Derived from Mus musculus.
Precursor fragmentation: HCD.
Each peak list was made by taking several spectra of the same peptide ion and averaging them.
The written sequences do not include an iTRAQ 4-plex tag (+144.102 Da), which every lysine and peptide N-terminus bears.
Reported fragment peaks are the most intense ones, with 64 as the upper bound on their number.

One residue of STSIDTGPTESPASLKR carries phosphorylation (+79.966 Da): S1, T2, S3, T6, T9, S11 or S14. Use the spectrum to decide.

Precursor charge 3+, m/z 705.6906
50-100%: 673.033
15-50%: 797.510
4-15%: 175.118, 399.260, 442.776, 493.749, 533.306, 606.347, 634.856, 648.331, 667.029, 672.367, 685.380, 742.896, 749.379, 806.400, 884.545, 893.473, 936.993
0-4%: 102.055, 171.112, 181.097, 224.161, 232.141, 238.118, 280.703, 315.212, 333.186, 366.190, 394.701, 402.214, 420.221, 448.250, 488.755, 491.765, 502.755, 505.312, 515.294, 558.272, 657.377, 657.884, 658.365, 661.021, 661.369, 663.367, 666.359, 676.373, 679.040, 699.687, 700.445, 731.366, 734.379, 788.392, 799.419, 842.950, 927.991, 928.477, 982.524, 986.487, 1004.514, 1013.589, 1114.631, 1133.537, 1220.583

Fits S14, not S11: y6 2+ at 448.250 and b11 at 1220.583. y6 2+ at 448.250, y7 2+ at 491.765 and b10 at 1133.537 will fit S14 but will not fit T9. When tested against y6 2+ at 448.250, b6 at 749.379 and b7 at 806.400, the placement at S14 holds and the placement at T6 does not. The site is S14, that is, STSIDTGPTESPAS(+79.97)LKR.

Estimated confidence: 99%
Identified fragments:
175.118 → y1 +R
224.161 → y2 2+ +K
280.703 → y3 2+ +L
448.250 → y6 2+ +PAS(+79.97)
982.524 → y7 +S
491.765 → y7 2+
734.379 → y12 2+
232.141 → b1 +S
333.186 → b2 +T
420.221 → b3 +S
533.306 → b4 +I
648.331 → b5 +D
749.379 → b6 +T
806.400 → b7 +G
1004.514 → b9 +PT
1133.537 → b10 +E
1220.583 → b11 +S
315.212 → y4-H3PO4 2+
797.510 → y6-H3PO4
399.260 → y6-H3PO4 2+
884.545 → y7-H3PO4
442.776 → y7-H3PO4 2+
1013.589 → y8-H3PO4
1114.631 → y9-H3PO4
606.347 → y10-H3PO4 2+
634.856 → y11-H3PO4 2+
685.380 → y12-H3PO4 2+
742.896 → y13-H3PO4 2+
842.950 → y15-H3PO4 2+
893.473 → y16-H3PO4 2+
402.214 → b3-H2O
515.294 → b4-H2O
731.366 → b6-H2O
788.392 → b7-H2O
986.487 → b9-H2O
505.312 → a4
673.033 → precursor-H3PO4 3+
699.687 → precursor-H2O 3+
102.055 → E immonium